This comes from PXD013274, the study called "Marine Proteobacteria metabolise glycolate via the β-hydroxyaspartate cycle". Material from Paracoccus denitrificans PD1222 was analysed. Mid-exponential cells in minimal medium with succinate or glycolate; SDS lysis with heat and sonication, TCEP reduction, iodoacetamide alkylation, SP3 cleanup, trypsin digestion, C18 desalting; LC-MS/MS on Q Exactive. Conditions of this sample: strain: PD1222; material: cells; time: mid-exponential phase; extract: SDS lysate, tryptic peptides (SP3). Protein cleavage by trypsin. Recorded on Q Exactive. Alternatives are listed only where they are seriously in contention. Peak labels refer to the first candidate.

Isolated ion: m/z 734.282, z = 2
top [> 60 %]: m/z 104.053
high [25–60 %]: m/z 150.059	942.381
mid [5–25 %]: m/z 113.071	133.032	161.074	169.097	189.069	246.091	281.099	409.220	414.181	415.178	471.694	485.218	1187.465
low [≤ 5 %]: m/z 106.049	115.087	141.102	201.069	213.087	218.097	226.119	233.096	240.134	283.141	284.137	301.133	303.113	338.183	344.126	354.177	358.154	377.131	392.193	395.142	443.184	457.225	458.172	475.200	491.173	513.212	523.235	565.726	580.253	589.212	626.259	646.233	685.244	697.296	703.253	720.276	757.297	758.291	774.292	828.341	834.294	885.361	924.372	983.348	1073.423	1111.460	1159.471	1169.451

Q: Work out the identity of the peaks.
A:
mz,ion
150.059,y(1) +M
281.099,y(2) +M
395.142,y(4) +GG
983.348,y(10)
169.097,b(2) +AP
240.134,b(3) +A
354.177,b(5) +GG
485.218,b(6) +M
697.296,b(8) +PD
828.341,b(9) +M
885.361,b(10) +G
942.381,b(11) +G
1073.423,b(12) +M
1187.465,b(14) +GG
377.131,y(4)-H2O
924.372,b(11)-H2O
1169.451,b(14)-H2O
141.102,a(2)
457.225,a(6)
1159.471,a(14)
161.074,int. GM-CO
189.069,int. GM
213.087,int. PD
226.119,int. PAG
246.091,int. GGM
283.141,int. PAGG
303.113,int. GGMG
344.126,int. MPD
414.181,int. PAGGM
458.172,int. PDMGG
589.212,int. PDMGGM
104.053,immonium M

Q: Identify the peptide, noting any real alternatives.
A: APAGGMPDMGGMGGMM - 98%